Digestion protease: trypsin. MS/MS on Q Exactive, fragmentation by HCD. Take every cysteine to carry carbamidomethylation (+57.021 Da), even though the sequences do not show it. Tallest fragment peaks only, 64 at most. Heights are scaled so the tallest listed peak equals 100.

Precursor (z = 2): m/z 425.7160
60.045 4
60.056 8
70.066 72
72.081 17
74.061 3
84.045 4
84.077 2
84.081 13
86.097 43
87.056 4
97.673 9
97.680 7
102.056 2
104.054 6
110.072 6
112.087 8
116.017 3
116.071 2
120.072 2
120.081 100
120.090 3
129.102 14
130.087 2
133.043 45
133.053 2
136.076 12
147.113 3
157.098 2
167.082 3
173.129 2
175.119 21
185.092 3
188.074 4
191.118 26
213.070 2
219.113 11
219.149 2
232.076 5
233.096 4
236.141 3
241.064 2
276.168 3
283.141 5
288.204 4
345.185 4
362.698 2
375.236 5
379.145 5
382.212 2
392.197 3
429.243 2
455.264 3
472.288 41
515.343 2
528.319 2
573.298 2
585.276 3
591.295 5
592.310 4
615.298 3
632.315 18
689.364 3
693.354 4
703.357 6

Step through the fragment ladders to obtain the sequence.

Given a precursor m/z of 425.7160 and a charge of 2+, the neutral mass equals 849.417 Da.

Take water plus a proton (19.018) as the start and read the y series from the C-terminus:
y1 175.119: +156.101 = R
y2 288.204: +113.085 = L/I
y3 375.236: +87.032 = S
y4 472.288: +97.052 = P
y5 632.315: +160.027 = C(+57.02)
y6 703.357: +71.042 = A
Last y -> MH+ (whole peptide): 147.07 = F

The b series goes from the N-terminus, and its starting value is a proton (1.007):
b2 219.113: +218.106 = a mass that would fit A + F
b3 379.145: +160.032 = C(+57.02)

The peptide assignment is FACPSLR, for which the calculated mass is 849.417 Da. The ladders do not distinguish L from I.

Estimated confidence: 99%
Interpreted peaks:
175.119  y1 +R
288.204  y2 +L
375.236  y3 +S
472.288  y4 +P
632.315  y5 +C
703.357  y6 +A
219.113  b2 +FA
379.145  b3 +C
455.264  y4-17
615.298  y5-17
191.118  a2
157.098  int(PS-28)
167.082  int(PS-18)
185.092  int(PS)
232.076  int(AC)
60.045  S immonium
70.066  P immonium
86.097  L/I immonium
112.087  R-17 immonium
120.081  F immonium
133.043  C(cam) immonium